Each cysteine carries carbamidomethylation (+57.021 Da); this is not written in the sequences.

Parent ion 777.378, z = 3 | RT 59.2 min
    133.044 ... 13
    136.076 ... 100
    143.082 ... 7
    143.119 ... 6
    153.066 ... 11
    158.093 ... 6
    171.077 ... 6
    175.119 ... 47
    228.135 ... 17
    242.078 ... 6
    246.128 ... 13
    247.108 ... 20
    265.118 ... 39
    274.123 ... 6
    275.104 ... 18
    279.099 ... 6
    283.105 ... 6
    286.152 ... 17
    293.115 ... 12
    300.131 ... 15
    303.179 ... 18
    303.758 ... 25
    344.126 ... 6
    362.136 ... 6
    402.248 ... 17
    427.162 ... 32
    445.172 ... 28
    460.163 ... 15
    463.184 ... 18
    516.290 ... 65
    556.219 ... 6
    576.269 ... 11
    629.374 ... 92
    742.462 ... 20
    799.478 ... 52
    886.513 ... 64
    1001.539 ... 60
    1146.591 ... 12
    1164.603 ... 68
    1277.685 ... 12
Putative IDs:
1. EYSTIGNQCIYDSGILNVQR, probability 99%
PTMs: only the fixed ones | Elemental formula: C99H156N28O35S | Explained intensity: 84% | Cleavages seen: 12 of 19 | Neutral mass: 2329.112 Da | Order not fixed by the main ion series: E1-Y2, S3-C9
Explained peaks: 133.04: imm(C(cam)); 136.08: imm(Y); 158.09: y1-NH3; 175.12: y1; 228.14: int LN; 246.13: int CI-CO; 265.12: a2; 274.12: int CI; 275.10: b2-H2O; 279.10: int YD; 286.15: y2-NH3; 293.12: b2; 300.13: int GNQ; 303.18: y2; 362.14: b3-H2O; 402.25: y3; 460.16: int GNQC; 463.18: b4-H2O; 516.29: y4; 576.27: b5-H2O; 629.37: y5; 742.46: y6; 799.48: y7; 886.51: y8; 1001.54: y9; 1146.59: y10-H2O; 1164.60: y10; 1277.69: y11

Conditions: Sample origin: Equus caballus. Sample conditions: material: dental pulp of cheek tooth; extract: guanidine hydrochloride extract. The proteins underwent trypsin digestion. MS used: Q Exactive HF.